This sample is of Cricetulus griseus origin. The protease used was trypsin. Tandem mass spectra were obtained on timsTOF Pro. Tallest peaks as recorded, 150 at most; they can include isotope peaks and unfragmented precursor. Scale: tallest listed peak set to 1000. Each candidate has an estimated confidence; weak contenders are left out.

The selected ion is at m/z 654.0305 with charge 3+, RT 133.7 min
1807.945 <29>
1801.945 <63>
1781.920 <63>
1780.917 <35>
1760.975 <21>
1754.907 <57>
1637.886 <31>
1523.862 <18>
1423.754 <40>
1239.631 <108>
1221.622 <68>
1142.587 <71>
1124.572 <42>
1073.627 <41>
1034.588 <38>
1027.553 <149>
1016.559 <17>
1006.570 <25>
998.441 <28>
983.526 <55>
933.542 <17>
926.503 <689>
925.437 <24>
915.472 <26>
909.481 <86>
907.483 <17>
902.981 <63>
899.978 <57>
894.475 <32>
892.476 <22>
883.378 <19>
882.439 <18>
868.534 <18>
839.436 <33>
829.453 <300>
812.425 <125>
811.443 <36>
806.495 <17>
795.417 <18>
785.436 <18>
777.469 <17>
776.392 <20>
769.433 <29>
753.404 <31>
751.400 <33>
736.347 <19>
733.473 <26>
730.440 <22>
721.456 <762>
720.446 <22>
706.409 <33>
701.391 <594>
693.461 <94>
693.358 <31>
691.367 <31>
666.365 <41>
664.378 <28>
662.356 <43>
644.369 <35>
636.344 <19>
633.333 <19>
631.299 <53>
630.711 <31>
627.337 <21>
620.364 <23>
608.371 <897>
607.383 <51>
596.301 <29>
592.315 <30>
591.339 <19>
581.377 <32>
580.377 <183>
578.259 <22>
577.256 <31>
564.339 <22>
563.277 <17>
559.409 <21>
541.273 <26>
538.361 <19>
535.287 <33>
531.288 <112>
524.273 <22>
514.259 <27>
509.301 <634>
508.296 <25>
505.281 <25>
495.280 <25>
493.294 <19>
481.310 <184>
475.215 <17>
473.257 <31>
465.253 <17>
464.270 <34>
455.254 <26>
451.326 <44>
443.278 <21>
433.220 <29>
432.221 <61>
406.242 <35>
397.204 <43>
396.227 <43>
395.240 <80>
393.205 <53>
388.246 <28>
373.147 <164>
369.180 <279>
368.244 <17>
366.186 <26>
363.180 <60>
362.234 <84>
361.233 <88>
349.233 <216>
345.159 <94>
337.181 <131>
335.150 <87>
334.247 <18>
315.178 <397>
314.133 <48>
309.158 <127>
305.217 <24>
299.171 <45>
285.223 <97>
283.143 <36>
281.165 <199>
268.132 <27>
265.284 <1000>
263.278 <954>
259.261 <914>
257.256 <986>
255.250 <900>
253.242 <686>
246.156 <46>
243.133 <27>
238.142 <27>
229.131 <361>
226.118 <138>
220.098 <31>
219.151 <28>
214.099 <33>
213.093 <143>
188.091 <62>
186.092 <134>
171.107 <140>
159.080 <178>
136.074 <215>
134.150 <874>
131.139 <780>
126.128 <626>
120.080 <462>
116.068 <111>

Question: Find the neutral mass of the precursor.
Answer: 1959.070 Da. Working: subtract the proton mass 1.00728 from the m/z, then multiply by 3.

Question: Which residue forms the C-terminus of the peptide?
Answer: Arginine, R.

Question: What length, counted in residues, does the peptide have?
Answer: 16 residues.

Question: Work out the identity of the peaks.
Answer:
* 246.156 = y2 +AR
* 432.221 = y4 +GE
* 531.288 = y5 +V
* 644.369 = y6 +L
* 701.391 = y7 +G
* 829.453 = y8 +Q
* 926.503 = y9 +P
* 1027.553 = y10 +T
* 1142.587 = y11 +D
* 1239.631 = y12 +P
* 509.301 = b2 +[+304.2071]-GF
* 608.371 = b3 +V
* 721.456 = b4 +L
* 933.542 = b6 +PD
* 1034.588 = b7 +T
* 229.131 = y2-NH3
* 514.259 = y5-NH3
* 811.443 = y8-H2O
* 812.425 = y8-NH3
* 909.481 = y9-NH3
* 505.281 = y10-H2O++
* 1124.572 = y11-H2O
* 563.277 = y11-NH3++
* 1221.622 = y12-H2O
* 481.310 = a2
* 580.377 = a3
* 693.461 = a4
* 299.171 = QGL internal
* 314.133 = PDT internal
* 396.227 = PQGL internal
* 120.080 = immonium F
* 126.128 = tag reporter
* 131.139 = tag reporter
* 134.150 = tag reporter
* 433.220 = y4 13C
* 581.377 = a3 13C

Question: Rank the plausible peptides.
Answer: [+304.2071]-GFVLPDTPQGLVGEAR
Probability correct: 0.99

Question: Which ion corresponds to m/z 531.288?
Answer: m/z 531.288 corresponds to y5, i.e. the last 5 residues (VGEAR), charge 1+.

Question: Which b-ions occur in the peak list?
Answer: b2, b3, b4, b6 and b7.